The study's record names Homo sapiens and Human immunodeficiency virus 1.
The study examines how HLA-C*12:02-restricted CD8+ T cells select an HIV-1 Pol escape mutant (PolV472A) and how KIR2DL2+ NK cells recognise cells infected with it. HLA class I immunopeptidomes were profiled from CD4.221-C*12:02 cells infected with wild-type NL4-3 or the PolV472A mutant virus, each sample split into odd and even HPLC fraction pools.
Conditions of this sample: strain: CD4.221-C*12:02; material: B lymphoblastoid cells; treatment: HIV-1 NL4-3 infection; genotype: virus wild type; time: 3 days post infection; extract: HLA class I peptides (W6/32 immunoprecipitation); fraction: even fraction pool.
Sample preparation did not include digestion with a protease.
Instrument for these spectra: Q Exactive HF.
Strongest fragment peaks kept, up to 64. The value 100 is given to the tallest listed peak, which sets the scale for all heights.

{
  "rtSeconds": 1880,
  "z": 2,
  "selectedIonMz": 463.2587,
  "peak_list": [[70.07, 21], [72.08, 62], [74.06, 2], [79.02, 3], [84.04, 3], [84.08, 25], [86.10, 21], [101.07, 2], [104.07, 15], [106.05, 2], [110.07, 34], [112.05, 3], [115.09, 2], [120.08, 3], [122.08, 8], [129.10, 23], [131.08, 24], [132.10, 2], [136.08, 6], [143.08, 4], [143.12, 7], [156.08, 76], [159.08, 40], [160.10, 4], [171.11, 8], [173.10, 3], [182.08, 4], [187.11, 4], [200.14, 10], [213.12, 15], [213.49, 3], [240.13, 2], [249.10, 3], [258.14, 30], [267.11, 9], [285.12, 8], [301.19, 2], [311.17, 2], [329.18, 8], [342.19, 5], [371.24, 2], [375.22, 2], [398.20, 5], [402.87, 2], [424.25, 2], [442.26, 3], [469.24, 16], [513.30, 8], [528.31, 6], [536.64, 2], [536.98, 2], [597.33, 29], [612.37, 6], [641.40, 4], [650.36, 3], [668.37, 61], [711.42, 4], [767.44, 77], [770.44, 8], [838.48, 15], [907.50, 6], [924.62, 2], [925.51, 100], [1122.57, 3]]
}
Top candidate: SAVAKALEH 99%
Precursor mass error: -0.0 ppm
Backbone bonds with an ion: 8 of 8
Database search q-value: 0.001
Species: Homo sapiens
Neutral mass: 924.503 Da
Order taken from the database: none
Ion assignments:
925.51 p
767.44 y7
156.08 y1
72.08 imm. V
668.37 y6
159.08 b2
110.07 imm. H
258.14 b3
597.33 y5
84.08 imm. K-NH3
131.08 a2
86.10 imm. L/I
469.24 y4
838.48 y8
200.14 int AK
267.11 y2-H2O
171.11 int AV
770.44 b8
285.12 y2
329.18 b4
143.12 int AV-CO
528.31 b6
398.20 y3
641.40 b7
442.26 int KALE
650.36 y6-H2O
84.04 imm. E-H2O
375.22 y7-H2O++
240.13 b3-H2O
311.17 b4-H2O
301.19 a4